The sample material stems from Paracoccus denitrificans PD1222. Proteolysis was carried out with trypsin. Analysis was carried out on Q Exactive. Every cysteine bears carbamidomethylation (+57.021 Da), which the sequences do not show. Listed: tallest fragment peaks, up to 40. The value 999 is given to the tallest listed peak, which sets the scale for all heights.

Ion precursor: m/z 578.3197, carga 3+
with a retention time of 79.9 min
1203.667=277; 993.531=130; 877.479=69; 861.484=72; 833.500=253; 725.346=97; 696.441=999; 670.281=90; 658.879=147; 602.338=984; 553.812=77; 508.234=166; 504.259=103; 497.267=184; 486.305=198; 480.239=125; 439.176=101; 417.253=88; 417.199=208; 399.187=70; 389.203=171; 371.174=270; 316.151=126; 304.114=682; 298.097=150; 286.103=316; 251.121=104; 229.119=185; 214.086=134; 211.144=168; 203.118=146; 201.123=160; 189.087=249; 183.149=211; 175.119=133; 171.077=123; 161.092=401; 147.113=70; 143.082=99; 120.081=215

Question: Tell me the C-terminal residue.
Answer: Arginine, R.

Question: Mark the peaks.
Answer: y1 = 175.119; y4 = 486.305; y6 = 696.441; y7 = 833.500; y7 2+ = 417.253; y8 = 993.531; y8 2+ = 497.267; y9 2+ = 553.812; y10 = 1203.667; y10 2+ = 602.338; y11 2+ = 658.879; b2 = 189.087; b3 = 304.114; b4 = 417.199; b2-H2O = 171.077; b3-H2O = 286.103; b4-H2O = 399.187; a2 = 161.092; a4 = 389.203; internal IP-CO = 183.149; internal DL-CO = 201.123; internal IP = 211.144; internal DL = 229.119; internal CH = 298.097; internal SDL = 316.151; internal PLC = 371.174; internal PLCH = 508.234

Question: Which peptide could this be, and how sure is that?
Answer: TSDLIPLCHPLPITR
Reliability: high